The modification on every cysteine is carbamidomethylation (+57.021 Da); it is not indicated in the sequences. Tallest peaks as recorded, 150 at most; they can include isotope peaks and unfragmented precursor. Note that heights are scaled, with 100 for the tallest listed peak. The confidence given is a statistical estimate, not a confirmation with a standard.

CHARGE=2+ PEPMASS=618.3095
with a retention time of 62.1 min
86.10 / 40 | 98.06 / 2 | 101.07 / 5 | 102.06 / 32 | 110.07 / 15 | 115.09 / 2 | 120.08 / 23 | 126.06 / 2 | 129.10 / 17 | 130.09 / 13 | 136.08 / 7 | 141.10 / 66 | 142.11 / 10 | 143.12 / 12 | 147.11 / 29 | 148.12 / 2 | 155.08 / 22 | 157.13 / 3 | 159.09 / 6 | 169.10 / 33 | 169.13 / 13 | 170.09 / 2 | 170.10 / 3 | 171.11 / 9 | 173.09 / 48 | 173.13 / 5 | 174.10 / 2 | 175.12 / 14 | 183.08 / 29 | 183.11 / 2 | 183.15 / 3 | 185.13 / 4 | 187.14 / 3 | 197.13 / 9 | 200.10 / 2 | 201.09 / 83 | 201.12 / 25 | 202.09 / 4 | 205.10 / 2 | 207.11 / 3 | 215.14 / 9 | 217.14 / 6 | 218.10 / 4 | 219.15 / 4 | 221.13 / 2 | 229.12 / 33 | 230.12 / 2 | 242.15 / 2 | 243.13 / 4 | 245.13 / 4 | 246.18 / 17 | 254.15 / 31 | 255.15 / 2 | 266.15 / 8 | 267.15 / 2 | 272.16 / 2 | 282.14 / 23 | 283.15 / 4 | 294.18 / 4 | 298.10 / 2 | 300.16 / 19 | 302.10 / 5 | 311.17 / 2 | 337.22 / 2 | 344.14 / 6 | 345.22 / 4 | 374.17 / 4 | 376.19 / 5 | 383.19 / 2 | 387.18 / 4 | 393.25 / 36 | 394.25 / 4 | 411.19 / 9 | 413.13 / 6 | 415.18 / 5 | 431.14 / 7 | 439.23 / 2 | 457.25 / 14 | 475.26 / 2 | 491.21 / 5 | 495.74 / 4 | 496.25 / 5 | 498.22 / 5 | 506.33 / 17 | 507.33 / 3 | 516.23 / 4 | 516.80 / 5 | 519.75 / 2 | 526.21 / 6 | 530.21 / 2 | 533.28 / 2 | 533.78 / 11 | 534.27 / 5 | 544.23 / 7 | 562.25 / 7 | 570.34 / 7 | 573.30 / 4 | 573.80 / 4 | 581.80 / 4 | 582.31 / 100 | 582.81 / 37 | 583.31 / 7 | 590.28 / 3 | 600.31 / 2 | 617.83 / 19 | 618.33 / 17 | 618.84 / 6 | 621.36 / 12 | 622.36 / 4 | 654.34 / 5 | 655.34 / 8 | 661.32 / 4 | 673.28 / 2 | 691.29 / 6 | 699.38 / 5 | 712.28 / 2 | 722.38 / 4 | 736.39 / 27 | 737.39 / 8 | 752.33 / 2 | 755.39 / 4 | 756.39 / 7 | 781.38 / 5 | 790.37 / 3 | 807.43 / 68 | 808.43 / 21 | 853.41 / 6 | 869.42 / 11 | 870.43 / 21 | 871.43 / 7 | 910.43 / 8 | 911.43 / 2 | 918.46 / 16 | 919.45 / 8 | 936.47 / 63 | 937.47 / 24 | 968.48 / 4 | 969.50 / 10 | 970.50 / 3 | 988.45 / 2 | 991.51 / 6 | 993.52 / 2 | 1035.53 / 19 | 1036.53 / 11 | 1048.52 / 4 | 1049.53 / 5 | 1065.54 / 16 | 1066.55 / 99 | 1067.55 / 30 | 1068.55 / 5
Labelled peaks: b2 201.09, y7 807.43, y8 936.47, a2 173.09, L/I immonium 86.10, y3 393.25, internal VE 229.12, a1 102.06, b2-H2O 183.08, y1 147.11, y6 736.39, internal VE-CO 201.12, y8 13C 937.47, F immonium 120.08, b3-H2O 282.14, y7 13C 808.43, y9 1035.53, b3 300.16, y4 506.33, y1-H2O 129.10, y2 246.18, y8-H2O 918.46, y1-NH3 130.09, internal AV-CO 143.12, y5 621.36, internal AV 171.11, b4-H2O 411.19, y8-H2O 13C 919.45, y6 13C 737.39, internal EADD 431.14, internal DDI 344.14, internal DIF 376.19, internal DDIF 491.21, internal VEAD 415.18, internal ADD 302.10, y3 13C 394.25, b3-H2O 13C 283.15, b2 13C 202.09, y5 13C 622.36, y4 13C 507.33, internal VE 13C 230.12, a2 13C 174.10, y1 13C 148.12, a3 272.16, b7-H2O 712.28
Putative peptide: EAVEADDIFVK
Confidence in the match: firm
Mods: none
Calculated mass: 1234.6081 Da
Error: -3.0 ppm
Intensity explained: 47%
Cleavages seen: 9 of 10
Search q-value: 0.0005
Protein: DNA gyrase subunit B (gyrB, A0ABX6EFU8)
Measured neutral mass: 1234.604 Da
Residues the ladder does not order: E1-A2
Apparently also in the isolation window: APPVNTGFAGFR/2 at m/z 617.32, with b2 169.10, y1 175.12, b3 266.15, y6 654.34, y7 755.39, y8 869.42, y10 1065.54

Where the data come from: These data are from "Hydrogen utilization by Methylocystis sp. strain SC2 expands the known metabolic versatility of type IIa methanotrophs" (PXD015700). Material from Methylocystis hydrogenophila was analysed. Digestion was done with trypsin. The spectra were recorded on Q Exactive.